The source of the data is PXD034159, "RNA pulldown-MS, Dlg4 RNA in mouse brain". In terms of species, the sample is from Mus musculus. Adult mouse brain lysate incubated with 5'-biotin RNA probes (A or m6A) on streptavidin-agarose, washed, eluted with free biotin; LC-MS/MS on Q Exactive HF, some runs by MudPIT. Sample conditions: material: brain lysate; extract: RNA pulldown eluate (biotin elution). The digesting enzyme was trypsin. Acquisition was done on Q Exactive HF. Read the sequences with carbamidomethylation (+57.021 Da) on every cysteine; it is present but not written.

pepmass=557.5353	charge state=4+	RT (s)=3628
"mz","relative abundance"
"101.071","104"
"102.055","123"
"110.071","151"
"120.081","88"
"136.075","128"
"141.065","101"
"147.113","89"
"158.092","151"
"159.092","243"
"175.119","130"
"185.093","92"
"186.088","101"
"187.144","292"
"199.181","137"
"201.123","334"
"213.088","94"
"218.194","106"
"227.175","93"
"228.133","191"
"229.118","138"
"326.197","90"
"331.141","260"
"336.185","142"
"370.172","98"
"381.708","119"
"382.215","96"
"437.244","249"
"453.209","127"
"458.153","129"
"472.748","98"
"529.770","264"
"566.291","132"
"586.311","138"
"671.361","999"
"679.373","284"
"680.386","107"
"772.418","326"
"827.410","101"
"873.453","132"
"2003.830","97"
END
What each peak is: 175.119 = y1 | 437.244 = y3 | 671.361 = y5 | 336.185 = y5^2 | 772.418 = y6 | 873.453 = y7 | 472.748 = y8^2 | 529.770 = y9^2 | 586.311 = y10^2 | 453.209 = b4 | 566.291 = b5 | 679.373 = b6 | 827.410 = b15^2 | 158.092 = y1-17 | 186.088 = NA internal | 199.181 = LL-28 internal | 201.123 = SL internal | 227.175 = LL internal | 228.133 = LN internal | 102.055 = imm(E) | 110.071 = imm(H) | 136.075 = imm(Y)
Putative peptide: N[+0.9840]SLHLLM[+15.9949]ETLNATTPHYVR
Confidence: 95%
Modified residues: deamidation on N1 and oxidation on M7
Molecular formula: C97H155N27O31S
Share of listed intensity explained: 66%
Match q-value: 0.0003
Species: Mus musculus
Neutral mass: 2226.112 Da
Stretches of unproven order: N1-H4, M7-T9, Y17-V18